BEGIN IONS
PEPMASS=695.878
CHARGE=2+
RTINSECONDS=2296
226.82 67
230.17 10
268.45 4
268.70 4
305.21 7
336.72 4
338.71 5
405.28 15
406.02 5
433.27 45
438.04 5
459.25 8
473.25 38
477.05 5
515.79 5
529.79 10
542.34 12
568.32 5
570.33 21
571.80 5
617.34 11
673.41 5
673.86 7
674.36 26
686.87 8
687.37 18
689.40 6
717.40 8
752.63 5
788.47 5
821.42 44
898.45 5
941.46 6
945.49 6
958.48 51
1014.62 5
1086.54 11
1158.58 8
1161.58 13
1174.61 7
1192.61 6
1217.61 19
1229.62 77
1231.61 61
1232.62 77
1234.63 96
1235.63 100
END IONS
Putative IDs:
1) (tmtpro)-QHFGGNLTGR 99%
PTMs: a TMTpro tag on the N-terminus; Chemical formula: C54[13C]7H96N18[15N]2O17; Calculated monoisotopic mass: 1389.7438 Da; Share of listed intensity explained: 35%; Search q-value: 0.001; Species: Bdellovibrio bacteriovorus; Order not fixed by the main ion series: G5-N6, T8-R10
Matched peaks: 958.48 [y9], 433.27 [b1], 821.42 [y8], 473.25 [b6++], 674.36 [y7], 570.33 [b2], 687.37 [prec-NH3++], 405.28 [a1], 542.34 [a2], 617.34 [y6], 529.79 [b7++], 686.87 [prec-H2O++], 717.40 [b3], 305.21 [tag ion], 941.46 [y9-NH3], 689.40 [a3], 945.49 [b6], 571.80 [b8-NH3++]

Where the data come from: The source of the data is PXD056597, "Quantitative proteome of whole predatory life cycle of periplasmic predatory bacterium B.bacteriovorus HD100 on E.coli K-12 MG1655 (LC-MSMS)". Derived from Bdellovibrio bacteriovorus HD100. Experimental condition: strain: HD100 and K-12 MG1655; material: cell pellet; genotype: wild type; medium: Ca/HEPES buffer. Digest: trypsin. Instrument: Orbitrap Fusion Lumos.